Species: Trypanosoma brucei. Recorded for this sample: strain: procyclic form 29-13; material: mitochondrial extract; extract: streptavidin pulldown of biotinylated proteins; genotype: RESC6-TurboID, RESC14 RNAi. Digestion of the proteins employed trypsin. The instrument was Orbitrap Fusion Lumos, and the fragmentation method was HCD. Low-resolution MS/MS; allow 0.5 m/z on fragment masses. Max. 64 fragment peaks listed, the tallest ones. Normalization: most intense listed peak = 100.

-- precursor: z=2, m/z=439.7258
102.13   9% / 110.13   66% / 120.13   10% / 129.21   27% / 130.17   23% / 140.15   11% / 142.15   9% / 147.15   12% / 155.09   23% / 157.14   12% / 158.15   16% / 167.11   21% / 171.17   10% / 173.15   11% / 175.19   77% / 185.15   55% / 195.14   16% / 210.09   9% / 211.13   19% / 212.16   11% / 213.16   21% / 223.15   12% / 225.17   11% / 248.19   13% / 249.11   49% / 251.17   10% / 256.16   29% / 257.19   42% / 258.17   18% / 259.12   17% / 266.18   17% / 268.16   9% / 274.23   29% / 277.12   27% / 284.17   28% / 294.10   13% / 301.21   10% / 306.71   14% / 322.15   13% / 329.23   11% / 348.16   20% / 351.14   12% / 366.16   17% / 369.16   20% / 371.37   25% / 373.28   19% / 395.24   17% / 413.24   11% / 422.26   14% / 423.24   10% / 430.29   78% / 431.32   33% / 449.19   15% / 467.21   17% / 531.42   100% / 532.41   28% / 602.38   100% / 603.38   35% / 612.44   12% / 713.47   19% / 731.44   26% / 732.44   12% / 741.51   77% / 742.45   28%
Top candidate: M[Oxidation]EATGVVR
Conf.: 0.99
Calculated mass: 877.4328 Da | Bonds covered: 7 of 7 | Protein match: Acetyl-CoA carboxylase, putative (Tb08.10K10.720, Q57YR7) | Protein positions: 2033-2040 | Protein's organism: Trypanosoma brucei | Measured neutral mass: 877.437 Da
Peaks accounted for: a1+ = 120.13, y1-H2O+ = 157.14, y1-NH3+ = 158.15, y1+ = 175.19, a2+ = 249.11, y2-H2O+ = 256.16, y2-NH3+ or y5-H2O++ = 257.19, y5++ = 266.18, y2+ = 274.23, b2+ = 277.12, b3+ = 348.16, y3+ = 373.28, y4-NH3+ = 413.24, y4+ = 430.29, b4+ = 449.19, y5+ = 531.42, y5+ M+1 = 532.41, y6+ = 602.38, y6+ M+1 = 603.38, y7-H2O+ = 713.47, y7+ = 731.44, y7+ M+1 = 732.44